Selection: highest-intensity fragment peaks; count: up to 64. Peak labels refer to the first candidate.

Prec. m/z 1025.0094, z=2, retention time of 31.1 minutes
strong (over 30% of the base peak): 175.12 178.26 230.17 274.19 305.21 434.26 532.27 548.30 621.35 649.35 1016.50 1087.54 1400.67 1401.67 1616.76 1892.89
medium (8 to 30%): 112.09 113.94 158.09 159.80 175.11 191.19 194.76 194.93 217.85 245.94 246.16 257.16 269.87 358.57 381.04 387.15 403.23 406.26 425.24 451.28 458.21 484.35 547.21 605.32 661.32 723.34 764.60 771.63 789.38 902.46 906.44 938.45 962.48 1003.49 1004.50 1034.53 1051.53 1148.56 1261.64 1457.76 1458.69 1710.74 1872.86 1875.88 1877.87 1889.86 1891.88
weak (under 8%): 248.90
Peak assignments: {"112.09": "R-NH3 immonium", "158.09": "y1-NH3", "175.12": "y1", "257.16": "y2-NH3", "274.19": "y2", "305.21": "cleaved tag", "387.15": "int(QEE)", "403.23": "y3", "406.26": "a1", "434.26": "b1", "532.27": "y4", "548.30": "b2", "621.35": "a3", "649.35": "b3", "661.32": "y5", "789.38": "y6", "902.46": "y7", "962.48": "b6", "1016.50": "y8", "1087.54": "y9", "1400.67": "y12"}
Candidates, best first:
- [TMTpro]-ENTPSEANLQEEEVR (confidence 0.99)
Chemical formula: C78[13C]7H138N22[15N]2O34 | Calculated monoisotopic mass: 2047.9983 Da | Mass error: +2.9 ppm | Protein match: RNA-binding protein with multiple splicing (Rbpms, Q9WVB0) | Position in protein: 10-24 | Stretches of unproven order: P4-E6

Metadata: Species of origin: Mus musculus. Sample details: material: heart. The enzyme used for digestion was trypsin. Acquired on Orbitrap Fusion Lumos with HCD.